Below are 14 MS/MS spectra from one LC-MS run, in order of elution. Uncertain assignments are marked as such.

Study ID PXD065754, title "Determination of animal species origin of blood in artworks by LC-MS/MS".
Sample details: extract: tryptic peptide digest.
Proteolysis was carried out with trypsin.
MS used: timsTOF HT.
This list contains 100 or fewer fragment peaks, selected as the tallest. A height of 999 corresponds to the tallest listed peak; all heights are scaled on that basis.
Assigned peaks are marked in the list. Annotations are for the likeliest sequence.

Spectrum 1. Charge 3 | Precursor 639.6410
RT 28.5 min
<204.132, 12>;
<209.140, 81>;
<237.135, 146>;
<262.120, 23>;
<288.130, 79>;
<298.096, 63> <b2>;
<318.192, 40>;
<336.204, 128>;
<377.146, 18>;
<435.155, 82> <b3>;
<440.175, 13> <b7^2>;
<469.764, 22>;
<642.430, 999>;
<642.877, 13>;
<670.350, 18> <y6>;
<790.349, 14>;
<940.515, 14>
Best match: C(cam)HHPAEFTPAVHASLDK (80%)

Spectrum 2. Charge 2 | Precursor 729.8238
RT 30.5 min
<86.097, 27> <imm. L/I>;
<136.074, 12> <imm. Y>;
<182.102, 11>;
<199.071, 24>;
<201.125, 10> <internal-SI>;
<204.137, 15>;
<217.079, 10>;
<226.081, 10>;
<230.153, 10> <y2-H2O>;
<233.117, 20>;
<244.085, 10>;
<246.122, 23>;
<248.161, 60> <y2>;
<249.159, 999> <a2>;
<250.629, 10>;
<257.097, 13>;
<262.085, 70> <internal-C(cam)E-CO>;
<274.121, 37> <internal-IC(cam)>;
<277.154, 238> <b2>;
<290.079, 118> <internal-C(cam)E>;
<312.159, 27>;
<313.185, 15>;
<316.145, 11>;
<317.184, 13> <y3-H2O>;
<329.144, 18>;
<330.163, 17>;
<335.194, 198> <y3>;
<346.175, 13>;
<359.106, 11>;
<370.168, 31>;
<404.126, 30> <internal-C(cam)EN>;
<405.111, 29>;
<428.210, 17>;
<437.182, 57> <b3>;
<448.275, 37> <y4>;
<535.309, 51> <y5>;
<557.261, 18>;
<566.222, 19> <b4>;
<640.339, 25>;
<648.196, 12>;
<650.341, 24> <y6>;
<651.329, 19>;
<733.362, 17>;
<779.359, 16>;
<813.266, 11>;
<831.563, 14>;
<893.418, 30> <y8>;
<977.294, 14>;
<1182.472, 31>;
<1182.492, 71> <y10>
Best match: YIC(cam)ENQ(deam)DSISTK (65%); else YIC(cam)EN(deam)QDSISTK (35%)
Positional isomers that this scan does not fully resolve.
Organism: Felis catus

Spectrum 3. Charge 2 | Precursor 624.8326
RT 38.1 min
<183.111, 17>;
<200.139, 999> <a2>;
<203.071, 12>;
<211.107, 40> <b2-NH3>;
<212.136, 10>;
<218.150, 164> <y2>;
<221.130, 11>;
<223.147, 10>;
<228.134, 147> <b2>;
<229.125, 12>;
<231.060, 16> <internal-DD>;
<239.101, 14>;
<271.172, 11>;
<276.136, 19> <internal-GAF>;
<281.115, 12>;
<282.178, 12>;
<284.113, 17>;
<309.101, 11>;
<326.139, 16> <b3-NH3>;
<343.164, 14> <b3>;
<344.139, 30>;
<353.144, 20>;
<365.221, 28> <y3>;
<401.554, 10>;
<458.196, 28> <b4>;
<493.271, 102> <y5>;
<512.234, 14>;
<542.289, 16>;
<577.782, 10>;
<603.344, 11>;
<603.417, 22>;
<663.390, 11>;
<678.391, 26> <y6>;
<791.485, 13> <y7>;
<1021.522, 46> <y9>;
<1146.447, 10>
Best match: NIDDLK(cam)GAFAK (75%)

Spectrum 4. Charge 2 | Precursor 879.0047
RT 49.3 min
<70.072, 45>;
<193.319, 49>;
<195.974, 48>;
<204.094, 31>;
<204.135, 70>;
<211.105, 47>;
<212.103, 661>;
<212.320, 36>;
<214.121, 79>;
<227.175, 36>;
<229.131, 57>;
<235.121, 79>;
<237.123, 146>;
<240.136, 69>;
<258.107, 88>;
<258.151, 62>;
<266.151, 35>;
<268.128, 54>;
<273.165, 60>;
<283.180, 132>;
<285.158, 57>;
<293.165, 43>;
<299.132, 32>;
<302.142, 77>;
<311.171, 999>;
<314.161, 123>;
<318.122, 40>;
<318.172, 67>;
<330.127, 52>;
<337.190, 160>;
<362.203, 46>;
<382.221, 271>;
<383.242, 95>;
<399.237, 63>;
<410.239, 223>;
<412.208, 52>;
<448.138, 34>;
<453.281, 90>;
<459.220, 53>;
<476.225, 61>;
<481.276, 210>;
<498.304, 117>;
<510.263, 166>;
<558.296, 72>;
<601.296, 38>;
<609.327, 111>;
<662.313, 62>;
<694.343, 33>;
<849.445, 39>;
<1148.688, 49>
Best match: no reliable match

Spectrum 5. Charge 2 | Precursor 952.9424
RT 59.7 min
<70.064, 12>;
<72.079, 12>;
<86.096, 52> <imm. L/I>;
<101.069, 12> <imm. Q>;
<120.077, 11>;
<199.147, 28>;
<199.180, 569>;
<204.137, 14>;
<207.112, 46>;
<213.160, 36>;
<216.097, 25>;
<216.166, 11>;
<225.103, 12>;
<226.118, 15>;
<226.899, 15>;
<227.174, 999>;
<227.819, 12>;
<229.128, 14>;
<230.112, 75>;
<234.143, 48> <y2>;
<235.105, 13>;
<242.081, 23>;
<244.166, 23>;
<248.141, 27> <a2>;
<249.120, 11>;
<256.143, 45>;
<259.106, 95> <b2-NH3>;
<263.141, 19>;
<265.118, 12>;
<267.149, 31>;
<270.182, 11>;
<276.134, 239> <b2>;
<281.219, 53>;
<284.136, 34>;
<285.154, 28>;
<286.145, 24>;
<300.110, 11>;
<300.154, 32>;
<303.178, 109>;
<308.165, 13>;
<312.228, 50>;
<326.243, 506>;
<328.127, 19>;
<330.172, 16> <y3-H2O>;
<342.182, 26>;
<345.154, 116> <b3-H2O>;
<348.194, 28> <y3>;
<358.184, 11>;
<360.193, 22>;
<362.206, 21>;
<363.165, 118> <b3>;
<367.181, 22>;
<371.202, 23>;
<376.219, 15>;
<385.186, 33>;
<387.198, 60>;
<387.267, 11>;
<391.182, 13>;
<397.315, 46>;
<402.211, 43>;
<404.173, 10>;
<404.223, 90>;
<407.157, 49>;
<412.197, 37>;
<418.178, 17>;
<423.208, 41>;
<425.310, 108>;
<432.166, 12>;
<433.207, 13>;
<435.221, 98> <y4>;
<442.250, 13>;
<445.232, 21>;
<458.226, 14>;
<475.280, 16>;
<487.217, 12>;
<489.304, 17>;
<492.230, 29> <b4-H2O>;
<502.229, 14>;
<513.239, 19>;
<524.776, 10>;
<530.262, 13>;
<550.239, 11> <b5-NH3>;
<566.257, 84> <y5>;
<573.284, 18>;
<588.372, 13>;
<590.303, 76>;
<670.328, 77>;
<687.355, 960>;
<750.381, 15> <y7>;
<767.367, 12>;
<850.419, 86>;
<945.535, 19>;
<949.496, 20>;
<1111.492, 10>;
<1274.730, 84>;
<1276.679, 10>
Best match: FQSFGDLSSADAIMSNSK (70%)

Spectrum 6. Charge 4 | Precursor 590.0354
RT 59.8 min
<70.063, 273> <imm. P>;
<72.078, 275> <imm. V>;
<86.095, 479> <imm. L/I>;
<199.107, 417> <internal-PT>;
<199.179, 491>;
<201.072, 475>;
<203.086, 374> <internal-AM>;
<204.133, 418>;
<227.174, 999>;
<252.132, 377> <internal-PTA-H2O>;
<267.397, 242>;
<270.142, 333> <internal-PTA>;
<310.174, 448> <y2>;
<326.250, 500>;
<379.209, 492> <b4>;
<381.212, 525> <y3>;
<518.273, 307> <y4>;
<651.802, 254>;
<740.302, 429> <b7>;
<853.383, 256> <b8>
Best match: AVAHMDDLPTAMSALSDLHAYK (90%)
Modifications: none
Intensity explained: 60%
Cleavages seen: 6 of 21

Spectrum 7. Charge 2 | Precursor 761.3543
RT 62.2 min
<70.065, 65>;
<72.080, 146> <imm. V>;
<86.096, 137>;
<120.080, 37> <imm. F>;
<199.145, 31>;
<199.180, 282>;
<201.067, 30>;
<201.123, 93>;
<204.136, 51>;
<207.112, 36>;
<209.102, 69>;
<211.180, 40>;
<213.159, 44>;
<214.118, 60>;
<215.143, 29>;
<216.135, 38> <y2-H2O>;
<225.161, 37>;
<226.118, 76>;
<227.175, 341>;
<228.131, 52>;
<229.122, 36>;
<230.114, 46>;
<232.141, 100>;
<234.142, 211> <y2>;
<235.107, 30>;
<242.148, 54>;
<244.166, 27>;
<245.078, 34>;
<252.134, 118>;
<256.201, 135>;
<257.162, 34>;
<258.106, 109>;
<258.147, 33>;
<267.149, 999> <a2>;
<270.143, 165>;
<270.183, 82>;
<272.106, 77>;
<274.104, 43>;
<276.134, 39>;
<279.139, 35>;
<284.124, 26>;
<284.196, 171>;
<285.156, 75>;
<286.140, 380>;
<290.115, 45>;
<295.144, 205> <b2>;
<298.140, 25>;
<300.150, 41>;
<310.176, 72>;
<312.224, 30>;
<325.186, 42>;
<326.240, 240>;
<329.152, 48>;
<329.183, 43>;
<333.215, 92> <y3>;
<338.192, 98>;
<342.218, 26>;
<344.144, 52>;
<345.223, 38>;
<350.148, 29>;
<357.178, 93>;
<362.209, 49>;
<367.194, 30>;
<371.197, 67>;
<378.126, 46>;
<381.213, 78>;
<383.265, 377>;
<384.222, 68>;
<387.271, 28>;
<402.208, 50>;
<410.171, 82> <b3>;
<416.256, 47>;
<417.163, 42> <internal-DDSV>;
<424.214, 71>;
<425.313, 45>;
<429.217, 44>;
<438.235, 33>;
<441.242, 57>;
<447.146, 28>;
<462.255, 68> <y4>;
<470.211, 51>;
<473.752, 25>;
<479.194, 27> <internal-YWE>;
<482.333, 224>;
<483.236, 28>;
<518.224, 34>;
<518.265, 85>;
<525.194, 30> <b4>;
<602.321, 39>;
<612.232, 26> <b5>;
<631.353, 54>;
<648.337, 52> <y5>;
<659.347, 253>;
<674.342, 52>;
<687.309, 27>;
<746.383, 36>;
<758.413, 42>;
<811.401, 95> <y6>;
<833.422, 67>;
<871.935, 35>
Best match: FFDDSVYWEVSK (85%)
Modifications: none
Intensity explained: 25%
Cleavages seen: 9 of 11
Organism: Felis catus

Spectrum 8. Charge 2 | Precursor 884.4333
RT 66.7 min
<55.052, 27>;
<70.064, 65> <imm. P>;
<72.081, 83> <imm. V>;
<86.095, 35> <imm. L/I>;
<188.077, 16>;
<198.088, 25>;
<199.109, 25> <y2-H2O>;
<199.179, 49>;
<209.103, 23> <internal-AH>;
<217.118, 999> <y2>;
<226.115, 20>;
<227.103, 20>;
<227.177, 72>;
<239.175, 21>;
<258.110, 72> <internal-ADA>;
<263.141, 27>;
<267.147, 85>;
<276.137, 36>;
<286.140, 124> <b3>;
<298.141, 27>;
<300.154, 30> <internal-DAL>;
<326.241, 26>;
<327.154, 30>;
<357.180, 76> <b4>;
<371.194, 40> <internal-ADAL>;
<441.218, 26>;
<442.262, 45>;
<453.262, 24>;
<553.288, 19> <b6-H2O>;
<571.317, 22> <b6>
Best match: VADALTQAVAHMDDLPT (65%)

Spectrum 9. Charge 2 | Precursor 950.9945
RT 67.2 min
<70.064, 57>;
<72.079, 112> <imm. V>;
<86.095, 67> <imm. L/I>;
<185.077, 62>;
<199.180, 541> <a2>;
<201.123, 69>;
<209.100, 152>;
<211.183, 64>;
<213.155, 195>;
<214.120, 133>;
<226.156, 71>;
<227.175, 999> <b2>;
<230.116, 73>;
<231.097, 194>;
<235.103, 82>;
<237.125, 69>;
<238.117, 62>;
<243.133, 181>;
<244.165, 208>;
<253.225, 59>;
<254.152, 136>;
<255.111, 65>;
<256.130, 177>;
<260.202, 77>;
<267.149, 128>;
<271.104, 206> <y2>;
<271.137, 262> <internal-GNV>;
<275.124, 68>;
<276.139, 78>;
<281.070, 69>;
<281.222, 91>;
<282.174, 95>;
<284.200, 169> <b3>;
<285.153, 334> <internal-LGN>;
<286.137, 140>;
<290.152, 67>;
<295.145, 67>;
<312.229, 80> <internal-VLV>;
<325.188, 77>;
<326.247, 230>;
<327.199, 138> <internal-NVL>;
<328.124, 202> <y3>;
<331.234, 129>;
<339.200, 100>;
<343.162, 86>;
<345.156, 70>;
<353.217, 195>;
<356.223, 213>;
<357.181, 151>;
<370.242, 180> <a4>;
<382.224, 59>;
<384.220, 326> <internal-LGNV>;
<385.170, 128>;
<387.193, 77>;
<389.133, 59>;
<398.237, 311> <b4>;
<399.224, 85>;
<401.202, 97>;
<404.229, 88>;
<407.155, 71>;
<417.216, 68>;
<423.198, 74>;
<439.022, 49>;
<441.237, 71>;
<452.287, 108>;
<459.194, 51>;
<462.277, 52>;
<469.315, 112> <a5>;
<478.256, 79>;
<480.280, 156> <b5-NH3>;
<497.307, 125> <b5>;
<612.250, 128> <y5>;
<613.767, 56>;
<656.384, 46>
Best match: LLGNVLVC(cam)VLAHHFGHD (65%)

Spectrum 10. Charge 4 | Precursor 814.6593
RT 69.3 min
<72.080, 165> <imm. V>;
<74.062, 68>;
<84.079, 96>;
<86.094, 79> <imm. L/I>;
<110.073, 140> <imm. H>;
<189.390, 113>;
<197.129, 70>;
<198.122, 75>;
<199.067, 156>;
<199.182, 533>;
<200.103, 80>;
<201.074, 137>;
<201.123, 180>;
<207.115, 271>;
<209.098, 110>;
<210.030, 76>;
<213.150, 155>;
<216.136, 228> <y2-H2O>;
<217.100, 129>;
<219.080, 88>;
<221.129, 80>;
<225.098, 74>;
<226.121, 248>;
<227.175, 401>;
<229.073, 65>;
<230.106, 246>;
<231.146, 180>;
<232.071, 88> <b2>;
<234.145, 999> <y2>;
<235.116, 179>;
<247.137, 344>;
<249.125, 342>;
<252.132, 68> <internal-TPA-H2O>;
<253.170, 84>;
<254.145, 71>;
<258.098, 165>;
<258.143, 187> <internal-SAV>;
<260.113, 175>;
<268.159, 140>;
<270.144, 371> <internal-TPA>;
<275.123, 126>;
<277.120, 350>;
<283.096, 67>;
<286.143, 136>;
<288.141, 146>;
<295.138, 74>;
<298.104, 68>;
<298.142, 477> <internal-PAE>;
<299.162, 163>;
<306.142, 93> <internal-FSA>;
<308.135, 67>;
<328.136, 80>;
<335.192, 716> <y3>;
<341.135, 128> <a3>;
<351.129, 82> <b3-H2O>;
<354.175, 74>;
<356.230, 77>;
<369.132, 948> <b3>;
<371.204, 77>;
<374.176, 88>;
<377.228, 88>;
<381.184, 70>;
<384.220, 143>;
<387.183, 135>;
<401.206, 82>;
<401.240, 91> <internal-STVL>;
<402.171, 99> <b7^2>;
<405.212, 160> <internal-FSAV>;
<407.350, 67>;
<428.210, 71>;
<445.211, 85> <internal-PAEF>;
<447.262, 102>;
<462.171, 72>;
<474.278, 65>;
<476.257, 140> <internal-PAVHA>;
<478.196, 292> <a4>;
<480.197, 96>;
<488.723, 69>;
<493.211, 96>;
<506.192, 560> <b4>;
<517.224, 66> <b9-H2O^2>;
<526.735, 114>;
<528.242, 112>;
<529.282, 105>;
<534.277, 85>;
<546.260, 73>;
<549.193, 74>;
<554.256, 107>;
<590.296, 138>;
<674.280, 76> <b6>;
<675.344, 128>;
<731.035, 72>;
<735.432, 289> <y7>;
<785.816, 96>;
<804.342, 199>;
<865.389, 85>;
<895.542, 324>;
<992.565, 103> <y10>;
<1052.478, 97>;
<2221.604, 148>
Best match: AC(cam)HHPAEFTPAVHASLDKFFSAVSTVLTSK (90%)
Modifications: carbamidomethylation on C2
Intensity explained: 41%
Cleavages seen: 9 of 29

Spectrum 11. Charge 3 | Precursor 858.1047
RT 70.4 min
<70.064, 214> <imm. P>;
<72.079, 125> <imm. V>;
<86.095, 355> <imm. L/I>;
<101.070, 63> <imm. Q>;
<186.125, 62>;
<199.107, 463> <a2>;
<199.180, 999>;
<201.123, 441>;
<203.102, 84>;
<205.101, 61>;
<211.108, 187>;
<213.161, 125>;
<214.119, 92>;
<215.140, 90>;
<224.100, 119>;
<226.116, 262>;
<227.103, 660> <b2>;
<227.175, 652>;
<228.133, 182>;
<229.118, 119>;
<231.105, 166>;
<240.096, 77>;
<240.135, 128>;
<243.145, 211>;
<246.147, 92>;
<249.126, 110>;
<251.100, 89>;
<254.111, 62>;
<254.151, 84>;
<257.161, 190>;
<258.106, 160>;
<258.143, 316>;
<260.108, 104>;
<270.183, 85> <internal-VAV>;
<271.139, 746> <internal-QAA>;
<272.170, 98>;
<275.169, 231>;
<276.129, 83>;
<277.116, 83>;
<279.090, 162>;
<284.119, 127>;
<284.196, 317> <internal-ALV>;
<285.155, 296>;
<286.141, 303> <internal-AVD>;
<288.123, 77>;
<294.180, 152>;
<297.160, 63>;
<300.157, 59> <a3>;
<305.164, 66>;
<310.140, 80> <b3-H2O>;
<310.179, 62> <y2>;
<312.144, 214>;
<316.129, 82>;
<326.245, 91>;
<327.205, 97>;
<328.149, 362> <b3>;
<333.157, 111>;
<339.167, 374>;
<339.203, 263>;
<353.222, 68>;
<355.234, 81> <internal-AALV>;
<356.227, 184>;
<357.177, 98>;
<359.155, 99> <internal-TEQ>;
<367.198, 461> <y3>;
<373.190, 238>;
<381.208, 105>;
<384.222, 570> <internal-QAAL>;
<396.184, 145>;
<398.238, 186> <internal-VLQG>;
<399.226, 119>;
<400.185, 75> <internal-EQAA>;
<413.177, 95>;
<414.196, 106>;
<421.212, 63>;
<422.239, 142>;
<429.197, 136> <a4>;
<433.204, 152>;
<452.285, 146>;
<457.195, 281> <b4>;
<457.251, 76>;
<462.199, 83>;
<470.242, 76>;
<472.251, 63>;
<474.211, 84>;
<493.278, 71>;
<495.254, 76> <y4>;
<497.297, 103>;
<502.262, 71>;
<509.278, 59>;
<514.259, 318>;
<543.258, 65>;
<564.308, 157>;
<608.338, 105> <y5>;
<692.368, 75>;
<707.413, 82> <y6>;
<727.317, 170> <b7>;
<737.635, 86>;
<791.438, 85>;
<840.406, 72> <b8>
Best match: PETEQAALVAVDYINNHVLQGYK (70%)

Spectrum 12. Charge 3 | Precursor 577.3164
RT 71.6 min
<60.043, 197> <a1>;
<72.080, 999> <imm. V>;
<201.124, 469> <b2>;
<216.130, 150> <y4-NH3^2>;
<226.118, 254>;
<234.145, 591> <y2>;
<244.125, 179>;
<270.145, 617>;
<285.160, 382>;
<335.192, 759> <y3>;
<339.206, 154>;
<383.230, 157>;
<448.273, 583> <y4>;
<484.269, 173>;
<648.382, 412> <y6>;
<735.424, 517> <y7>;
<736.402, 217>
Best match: SLDKFFSAVSTVLTSK (90%)
Modifications: none
Intensity explained: 69%
Cleavages seen: 6 of 15

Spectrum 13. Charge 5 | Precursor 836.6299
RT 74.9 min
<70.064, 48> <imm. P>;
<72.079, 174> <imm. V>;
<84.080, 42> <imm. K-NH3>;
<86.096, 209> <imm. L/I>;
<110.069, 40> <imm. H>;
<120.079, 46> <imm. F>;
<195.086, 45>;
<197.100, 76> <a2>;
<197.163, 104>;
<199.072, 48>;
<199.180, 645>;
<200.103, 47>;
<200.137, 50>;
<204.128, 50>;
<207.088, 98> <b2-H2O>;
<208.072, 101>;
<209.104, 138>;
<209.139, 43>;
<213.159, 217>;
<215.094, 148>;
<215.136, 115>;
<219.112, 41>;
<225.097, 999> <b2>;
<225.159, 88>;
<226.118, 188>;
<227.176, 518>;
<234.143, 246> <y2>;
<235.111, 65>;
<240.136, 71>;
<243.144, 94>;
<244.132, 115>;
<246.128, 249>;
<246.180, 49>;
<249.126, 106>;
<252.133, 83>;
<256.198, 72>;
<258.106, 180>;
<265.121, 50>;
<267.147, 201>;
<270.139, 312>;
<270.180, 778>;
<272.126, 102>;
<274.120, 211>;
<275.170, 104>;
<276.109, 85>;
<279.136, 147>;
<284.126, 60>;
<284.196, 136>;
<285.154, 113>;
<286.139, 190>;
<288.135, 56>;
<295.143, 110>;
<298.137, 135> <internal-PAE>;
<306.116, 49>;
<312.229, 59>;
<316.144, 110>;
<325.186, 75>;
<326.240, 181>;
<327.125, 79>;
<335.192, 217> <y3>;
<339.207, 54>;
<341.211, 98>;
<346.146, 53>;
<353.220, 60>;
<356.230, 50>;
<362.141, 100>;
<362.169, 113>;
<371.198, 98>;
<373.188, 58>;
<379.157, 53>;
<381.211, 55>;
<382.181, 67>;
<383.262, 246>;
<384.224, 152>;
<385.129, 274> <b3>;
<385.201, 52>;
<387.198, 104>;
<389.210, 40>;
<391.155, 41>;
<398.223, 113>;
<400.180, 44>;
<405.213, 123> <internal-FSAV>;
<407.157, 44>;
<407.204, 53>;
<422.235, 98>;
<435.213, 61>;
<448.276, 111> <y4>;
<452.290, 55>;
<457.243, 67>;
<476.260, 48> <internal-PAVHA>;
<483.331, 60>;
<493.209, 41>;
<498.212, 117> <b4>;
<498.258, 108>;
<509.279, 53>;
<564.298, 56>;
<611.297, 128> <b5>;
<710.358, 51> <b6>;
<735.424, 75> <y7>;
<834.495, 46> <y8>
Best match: SHC(cam)LLVTLAC(cam)HHPAEFTPAVHASLDKFFSAVSTVLTSK (90%)
Modifications: carbamidomethylation on C3 and carbamidomethylation on C10
Intensity explained: 26%
Cleavages seen: 10 of 37

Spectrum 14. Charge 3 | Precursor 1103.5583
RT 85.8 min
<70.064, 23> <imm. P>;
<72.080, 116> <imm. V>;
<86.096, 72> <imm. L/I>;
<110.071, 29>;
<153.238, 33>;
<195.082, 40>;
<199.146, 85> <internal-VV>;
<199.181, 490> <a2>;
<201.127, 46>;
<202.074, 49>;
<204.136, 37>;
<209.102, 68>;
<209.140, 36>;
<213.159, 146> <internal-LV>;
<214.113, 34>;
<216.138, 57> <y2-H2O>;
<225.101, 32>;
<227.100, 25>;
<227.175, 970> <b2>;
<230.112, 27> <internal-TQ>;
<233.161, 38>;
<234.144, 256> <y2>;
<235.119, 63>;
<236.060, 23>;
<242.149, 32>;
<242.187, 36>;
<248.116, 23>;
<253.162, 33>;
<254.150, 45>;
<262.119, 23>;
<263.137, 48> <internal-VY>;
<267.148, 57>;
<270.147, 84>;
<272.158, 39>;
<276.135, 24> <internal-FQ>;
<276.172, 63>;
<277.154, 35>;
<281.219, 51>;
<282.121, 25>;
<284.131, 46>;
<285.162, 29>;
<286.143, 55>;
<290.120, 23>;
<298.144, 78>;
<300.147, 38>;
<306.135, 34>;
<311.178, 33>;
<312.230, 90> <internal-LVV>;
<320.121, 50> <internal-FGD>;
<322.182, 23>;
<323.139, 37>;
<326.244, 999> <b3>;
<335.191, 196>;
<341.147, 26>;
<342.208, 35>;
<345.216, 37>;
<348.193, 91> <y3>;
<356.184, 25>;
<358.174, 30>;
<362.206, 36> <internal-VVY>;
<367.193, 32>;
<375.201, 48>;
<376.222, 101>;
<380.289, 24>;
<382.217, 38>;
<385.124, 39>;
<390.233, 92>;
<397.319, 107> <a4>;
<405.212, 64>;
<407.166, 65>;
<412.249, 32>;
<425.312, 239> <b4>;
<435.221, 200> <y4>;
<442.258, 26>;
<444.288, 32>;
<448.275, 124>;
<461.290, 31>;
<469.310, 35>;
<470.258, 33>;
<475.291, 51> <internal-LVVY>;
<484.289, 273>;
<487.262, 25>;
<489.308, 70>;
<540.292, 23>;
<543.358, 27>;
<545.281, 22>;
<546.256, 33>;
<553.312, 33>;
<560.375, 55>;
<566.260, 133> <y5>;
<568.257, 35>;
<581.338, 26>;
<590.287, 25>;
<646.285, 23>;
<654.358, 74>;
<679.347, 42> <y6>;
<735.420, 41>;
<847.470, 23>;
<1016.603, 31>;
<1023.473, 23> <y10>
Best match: LLVVYPWTQRFFQSFGDLSSADAIMSNSK picked at isotope +1 (90%)
Modifications: none
Intensity explained: 56%
Cleavages seen: 9 of 28
Organism: Felis catus